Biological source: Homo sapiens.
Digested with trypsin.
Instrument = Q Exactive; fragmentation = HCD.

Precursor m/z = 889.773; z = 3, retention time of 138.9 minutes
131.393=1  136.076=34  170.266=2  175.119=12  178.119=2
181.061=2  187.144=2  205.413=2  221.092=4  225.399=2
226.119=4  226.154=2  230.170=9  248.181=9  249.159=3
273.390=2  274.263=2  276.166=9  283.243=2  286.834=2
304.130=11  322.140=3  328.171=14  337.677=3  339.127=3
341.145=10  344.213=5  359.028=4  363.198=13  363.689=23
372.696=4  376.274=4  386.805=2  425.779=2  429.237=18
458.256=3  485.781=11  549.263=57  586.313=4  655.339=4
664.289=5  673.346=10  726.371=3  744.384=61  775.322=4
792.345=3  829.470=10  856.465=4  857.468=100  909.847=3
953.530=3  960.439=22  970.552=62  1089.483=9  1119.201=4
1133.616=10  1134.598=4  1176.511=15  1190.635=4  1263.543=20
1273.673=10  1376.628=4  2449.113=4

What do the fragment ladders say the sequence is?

In neutral form, the 3+ precursor at m/z 889.773 has a mass of 2666.297 Da.

y ladder, starting at 19.018 for water plus a proton, read from the C-terminus:
y1 175.119: +156.101 = R
y2 276.166: +101.047 = T
y3 363.198: +87.032 = S
y? 549.263: +186.065 = a gap, perhaps W, or A + D, or E + G
y? 664.289: +115.026 = D
y? 792.345: +128.056 = Q
y? 960.439: +168.094 = a gap, perhaps A + P
y? 1089.483: +129.044 = E
y? 1176.511: +87.028 = S
y? 1263.543: +87.032 = S
y? 1376.628: +113.085 = L/I
MH+ - last y ion: 1290.68 = a stretch of undetermined residues

b fragments, read from the N-terminus, starting with one proton (1.007):
b1 344.213: +343.206 = N with the terminal +229.16
b2 458.256: +114.043 = N
b3 586.313: +128.057 = Q
b4 673.346: +87.033 = S
b5 744.384: +71.038 = A
b6 857.468: +113.084 = L/I
b7 970.552: +113.084 = L/I
b8 1133.616: +163.064 = Y
b9 1190.635: +57.019 = G

The complement of y 1376.628 lies 101.05 from b 1190.635: T

The steps fix [+229.1629]-NNQSALLYGTLSSE(168.094 Da)QD(186.065 Da)STR, where a mass stands for residues that they leave open. Read L as L or I.

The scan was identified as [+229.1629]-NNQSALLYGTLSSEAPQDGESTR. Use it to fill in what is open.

AP accounts for the 168.094 gap (calc. 168.090).
GE accounts for the 186.065 gap (calc. 186.064).
Whole peptide: calculated 2666.299 Da, measured 2666.297.

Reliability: secure
Peak identities: Imm-Y 136.076, y(1)+ 175.119, YG internal 221.092, PQ internal 226.119, cleaved tag 230.170, y(2)+ 276.166, YGT-H2O internal 304.130, YGT internal 322.140, PQD internal 341.145, b(1)+ 344.213, y(3)+ 363.198, b(2)+ 458.256, y(5)+ 549.263, b(3)+ 586.313, b(4)-H2O+ 655.339, y(6)+ 664.289, b(4)+ 673.346, b(5)-H2O+ 726.371, b(5)+ 744.384, y(7)-NH3+ 775.322, y(7)+ 792.345, a(6)+ 829.470, b(6)+ 857.468, b(7)-NH3+ 953.530, y(9)+ 960.439, b(7)+ 970.552, y(10)+ 1089.483, b(8)+ 1133.616, y(11)+ 1176.511, b(9)+ 1190.635, y(12)+ 1263.543, b(10)-H2O+ 1273.673, y(13)+ 1376.628